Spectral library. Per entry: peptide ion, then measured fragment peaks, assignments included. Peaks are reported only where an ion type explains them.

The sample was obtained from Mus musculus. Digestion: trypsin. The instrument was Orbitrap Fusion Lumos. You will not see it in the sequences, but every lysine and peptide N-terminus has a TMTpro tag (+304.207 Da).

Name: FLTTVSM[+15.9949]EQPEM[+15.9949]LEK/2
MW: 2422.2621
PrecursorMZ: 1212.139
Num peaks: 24
305.213 35 intact tag
424.287 28 a1+
451.319 67 y1+
452.282 67 b1+
537.372 11 a2+
565.366 47 b2+
580.361 26 y2+
666.413 40 b3+
693.448 22 y3+
749.452 21 b4-H2O+
767.460 37 b4+
776.484 26 y4-CH4SO+
838.535 13 a5+
848.517 25 b5-H2O+
866.528 42 b5+
953.561 34 b6+
1002.576 100 y6-CH4SO+
1066.573 55 y6+
1130.631 13 y7-CH4SO+
1165.644 14 b8-CH4SO+
1194.626 25 y7+
1229.636 20 b8+
1293.695 33 b9-CH4SO+
1357.697 25 b9+
Chance of being right: 99%

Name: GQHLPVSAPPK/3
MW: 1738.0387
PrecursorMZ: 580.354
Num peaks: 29
110.071 17 imm. H
169.133 13 internal PV-CO
197.128 7 internal PV
266.150 10 internal APP
284.160 9 internal PVS
305.214 3 intact tag
355.197 6 internal PVSA
362.236 3 b1+
451.319 27 y1+
452.250 2 internal PVSAP
462.299 4 a2+
490.294 38 b2+
548.372 51 y2+
599.358 32 a3+
627.352 99 b3+
627.410 3 y3-H2O+
645.425 100 y3+
712.441 19 a4+
716.461 8 y4+
740.437 56 b4+
803.493 9 y5+
837.490 5 b5+
902.560 2 y6+
908.564 2 a6+
936.557 5 b6+
999.610 7 y7+
1005.580 4 b7-H2O+
1023.588 2 b7+
1076.615 3 b8-H2O+
Chance of being right: 99%

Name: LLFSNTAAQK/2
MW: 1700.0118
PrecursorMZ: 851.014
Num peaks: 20
305.214 68 intact tag
390.304 35 a1+
418.298 100 b1+
451.320 91 y1+
531.382 68 b2+
579.378 40 y2+
650.416 35 y3+
678.451 44 b3+
721.453 31 y4+
765.480 21 b4+
822.500 19 y5+
879.527 27 b5+
936.543 17 y6+
980.575 17 b6+
1023.578 31 y7+
1051.610 29 b7+
1122.650 30 b8+
1170.643 27 y8+
1250.711 16 b9+
1283.726 21 y9+
Chance of being right: 99%